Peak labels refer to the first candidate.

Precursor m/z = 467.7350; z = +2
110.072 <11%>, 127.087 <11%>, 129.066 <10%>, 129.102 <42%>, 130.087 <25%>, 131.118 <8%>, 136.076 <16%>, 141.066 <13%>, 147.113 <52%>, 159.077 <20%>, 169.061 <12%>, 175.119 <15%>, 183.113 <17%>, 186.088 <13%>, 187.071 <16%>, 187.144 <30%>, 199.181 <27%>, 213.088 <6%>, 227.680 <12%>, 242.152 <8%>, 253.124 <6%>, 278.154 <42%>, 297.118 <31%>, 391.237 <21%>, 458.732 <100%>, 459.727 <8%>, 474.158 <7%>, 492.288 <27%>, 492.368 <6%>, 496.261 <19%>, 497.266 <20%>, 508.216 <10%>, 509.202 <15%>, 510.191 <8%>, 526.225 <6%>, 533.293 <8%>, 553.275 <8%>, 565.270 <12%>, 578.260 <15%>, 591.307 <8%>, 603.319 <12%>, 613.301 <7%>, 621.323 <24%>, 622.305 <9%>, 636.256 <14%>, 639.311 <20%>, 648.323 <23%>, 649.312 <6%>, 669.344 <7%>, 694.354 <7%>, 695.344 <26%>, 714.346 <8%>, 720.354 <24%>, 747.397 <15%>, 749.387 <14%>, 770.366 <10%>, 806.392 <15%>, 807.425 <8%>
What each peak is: y1 (147.113), y2 (278.154), y3 (391.237), y4 (492.288), y5 (621.323), y6 (749.387), b2 (186.088), y1-H2O (129.102), y1-NH3 (130.087), y5-H2O (603.319), b2-NH3 (169.061), b3-NH3 (297.118), b5-H2O (526.225), b6-H2O (639.311), precursor-H2O^2 (458.732)
Likeliest peptide: QGQETIMK
ID confidence: almost certain, 99%
Alternative assignments: none
Modified residues: none
Chemical formula: C38H67N11O14S
Theoretical neutral mass: 933.4590 Da
Precursor mass error: -3.8 ppm
Matched intensity: 45%
Source protein: Sialate O-acetylesterase (SIAE, Q9HAT2)
Measured neutral mass: 933.455 Da

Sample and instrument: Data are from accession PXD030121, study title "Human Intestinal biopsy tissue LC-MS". The sample material stems from Homo sapiens. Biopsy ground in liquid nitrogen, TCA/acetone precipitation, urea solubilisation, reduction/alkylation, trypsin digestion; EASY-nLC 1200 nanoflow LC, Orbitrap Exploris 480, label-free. The peptides result from digestion with trypsin. Instrument: Orbitrap Exploris 480; fragmentation: HCD.